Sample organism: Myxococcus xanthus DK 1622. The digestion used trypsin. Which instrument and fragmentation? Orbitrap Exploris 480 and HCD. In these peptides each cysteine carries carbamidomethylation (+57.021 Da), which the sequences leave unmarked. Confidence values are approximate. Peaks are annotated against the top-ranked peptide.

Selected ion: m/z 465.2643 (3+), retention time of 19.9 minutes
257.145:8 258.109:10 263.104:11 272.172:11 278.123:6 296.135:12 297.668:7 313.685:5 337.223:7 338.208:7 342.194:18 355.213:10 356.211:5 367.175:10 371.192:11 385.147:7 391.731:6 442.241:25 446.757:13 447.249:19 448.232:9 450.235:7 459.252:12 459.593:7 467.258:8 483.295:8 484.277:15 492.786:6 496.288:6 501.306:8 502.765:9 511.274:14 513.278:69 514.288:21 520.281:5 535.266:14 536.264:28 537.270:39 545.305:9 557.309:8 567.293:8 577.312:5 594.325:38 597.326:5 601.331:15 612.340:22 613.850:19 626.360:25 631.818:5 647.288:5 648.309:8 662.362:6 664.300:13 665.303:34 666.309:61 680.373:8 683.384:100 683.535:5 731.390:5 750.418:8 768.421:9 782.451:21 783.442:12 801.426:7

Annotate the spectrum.
m/z 355.21: y3
m/z 442.24: y4
m/z 513.28: y5
m/z 257.15: y5²⁺
m/z 626.36: y6
m/z 313.69: y6²⁺
m/z 683.38: y7
m/z 342.19: y7²⁺
m/z 782.45: y8
m/z 391.73: y8²⁺
m/z 520.28: y10²⁺
m/z 484.28: b4
m/z 612.34: b5
m/z 768.42: b7
m/z 446.76: y9-H2O²⁺
m/z 447.25: y9-NH3²⁺
m/z 511.27: y10-H2O²⁺
m/z 337.22: b3-H2O
m/z 338.21: b3-NH3
m/z 467.26: b4-NH3
m/z 594.33: b5-H2O
m/z 750.42: b7-H2O
m/z 459.25: precursor-H2O³⁺
m/z 459.59: precursor-NH3³⁺
m/z 258.11: internal-EQ
m/z 278.12: internal-ASH-H2O
m/z 296.14: internal-ASH
m/z 367.18: internal-ASHA
m/z 371.19: internal-LEQ

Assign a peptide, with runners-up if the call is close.
* QLLEQVGLASHAK (prob. 0.99)

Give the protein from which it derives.
ABC transporter, ATP-binding protein (MXAN_2430, Q1D9M3), residues 134 to 146.

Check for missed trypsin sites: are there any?
None.